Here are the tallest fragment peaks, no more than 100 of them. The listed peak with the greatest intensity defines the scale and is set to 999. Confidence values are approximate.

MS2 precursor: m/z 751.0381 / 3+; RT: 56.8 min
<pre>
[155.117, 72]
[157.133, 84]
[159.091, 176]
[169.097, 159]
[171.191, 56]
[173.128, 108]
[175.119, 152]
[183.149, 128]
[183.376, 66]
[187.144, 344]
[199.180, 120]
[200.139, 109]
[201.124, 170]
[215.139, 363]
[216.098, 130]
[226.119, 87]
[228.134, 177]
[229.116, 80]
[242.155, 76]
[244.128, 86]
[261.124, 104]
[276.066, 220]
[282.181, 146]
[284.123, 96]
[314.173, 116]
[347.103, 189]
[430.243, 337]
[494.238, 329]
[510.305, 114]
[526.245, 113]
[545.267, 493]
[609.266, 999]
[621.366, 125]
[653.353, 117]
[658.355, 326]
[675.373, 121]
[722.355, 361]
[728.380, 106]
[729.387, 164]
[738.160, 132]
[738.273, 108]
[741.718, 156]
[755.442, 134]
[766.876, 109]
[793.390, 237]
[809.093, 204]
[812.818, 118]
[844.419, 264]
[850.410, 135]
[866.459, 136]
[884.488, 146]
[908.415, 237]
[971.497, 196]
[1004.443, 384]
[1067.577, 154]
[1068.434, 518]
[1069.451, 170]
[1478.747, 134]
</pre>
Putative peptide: TILEALNTDLVC[Carbamidomethyl]DAIN[Deamidated]TAM[Oxidation]R
Certainty: 0.99
Could also be: none close
Modifications: carbamidomethylation on C12, deamidation on N16 and oxidation on M19
Formula: C93H159N25O35S2
Error: +2.3 ppm
Share of listed intensity explained: 57%
Backbone bonds with an ion: 10 of 19
Stretches of unproven order: T1-I2, L3-N7, T8-D9, L10-V11, T17-M19
Assignments:
| m/z | ion |
|---|---|
| 609.27 | y5 |
| 1068.43 | y9 |
| 545.27 | y5-CH4SO |
| 1004.44 | y9-CH4SO |
| 215.14 | b2 |
| 722.36 | y6 |
| 187.14 | a2 |
| 430.24 | y4-CH4SO |
| 494.24 | y4 |
| 658.36 | y6-CH4SO |
| 844.42 | y8-CH4SO |
| 793.39 | y7 |
| 908.42 | y8 |
| 971.50 | b9 |
| 347.10 | internal-C[Carbamidomethyl]DA |
| 729.39 | y7-CH4SO |
| 1067.58 | b10-NH3 |
| 175.12 | y1 |
| 755.44 | b7 |
| 314.17 | internal-LEA |

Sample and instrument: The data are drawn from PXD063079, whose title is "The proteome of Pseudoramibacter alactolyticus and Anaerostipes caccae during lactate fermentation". Species in the dataset: Anaerostipes caccae and Pseudoramibacter alactolyticus. Experimental condition: material: cells; time: mid-exponential phase. Digestion was done with trypsin. Fragmentation was carried out by HCD, with Q Exactive as the instrument.